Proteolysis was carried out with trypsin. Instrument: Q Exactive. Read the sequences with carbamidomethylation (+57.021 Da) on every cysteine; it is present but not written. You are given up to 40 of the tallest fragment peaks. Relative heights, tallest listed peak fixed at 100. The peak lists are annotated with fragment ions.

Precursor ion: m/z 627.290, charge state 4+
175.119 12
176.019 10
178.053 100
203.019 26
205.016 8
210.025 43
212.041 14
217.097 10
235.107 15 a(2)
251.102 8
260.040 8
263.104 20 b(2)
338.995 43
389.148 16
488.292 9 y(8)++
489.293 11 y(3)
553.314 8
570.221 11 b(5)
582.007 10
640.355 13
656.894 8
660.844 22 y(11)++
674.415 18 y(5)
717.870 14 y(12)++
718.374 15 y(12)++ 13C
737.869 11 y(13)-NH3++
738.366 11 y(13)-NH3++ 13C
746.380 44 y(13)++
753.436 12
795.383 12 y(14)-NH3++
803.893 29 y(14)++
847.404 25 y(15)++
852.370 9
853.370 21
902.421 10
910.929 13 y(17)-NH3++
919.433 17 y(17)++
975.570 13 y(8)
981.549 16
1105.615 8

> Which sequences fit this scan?
FDYSGVGSSDGNSEESTLGKWRK
Certainty: very strong, 99%